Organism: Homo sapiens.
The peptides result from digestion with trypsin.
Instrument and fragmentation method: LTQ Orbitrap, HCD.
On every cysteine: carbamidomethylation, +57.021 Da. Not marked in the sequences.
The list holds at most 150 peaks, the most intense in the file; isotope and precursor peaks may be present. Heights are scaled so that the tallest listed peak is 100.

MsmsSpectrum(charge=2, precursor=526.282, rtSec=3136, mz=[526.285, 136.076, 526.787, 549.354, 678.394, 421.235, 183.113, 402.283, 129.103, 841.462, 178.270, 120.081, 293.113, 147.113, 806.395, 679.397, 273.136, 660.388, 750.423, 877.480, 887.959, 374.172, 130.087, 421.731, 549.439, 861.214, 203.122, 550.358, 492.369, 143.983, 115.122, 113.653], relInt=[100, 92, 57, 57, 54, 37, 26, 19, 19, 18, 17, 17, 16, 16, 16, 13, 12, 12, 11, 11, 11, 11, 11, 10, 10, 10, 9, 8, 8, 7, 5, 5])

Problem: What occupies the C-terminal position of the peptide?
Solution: Lysine (K)

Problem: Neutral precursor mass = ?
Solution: It comes to 1050.549 Da, via (m/z − 1.00728) × 2.

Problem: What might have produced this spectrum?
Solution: (pyro)-QVYEFRVK (confidence 0.99)

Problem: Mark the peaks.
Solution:
120.081 immonium F
129.103 y(1)-H2O
130.087 y(1)-NH3
136.076 immonium Y
147.113 y(1)
183.113 a(2)
293.113 int. YE
374.172 b(3)
402.283 y(3)
421.235 y(6)^2
526.285 precursor^2
526.787 precursor^2 13C
549.354 y(4)
550.358 y(4) 13C
660.388 y(5)-H2O
678.394 y(5)
679.397 y(5) 13C
806.395 b(6)
841.462 y(6)

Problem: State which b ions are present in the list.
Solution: b3 and b6.

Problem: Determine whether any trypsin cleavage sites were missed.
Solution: 1: after R6.

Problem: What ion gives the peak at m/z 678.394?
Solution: The ion y(5) gives the peak at m/z 678.394; it corresponds to the last 5 residues (EFRVK), charge 1+.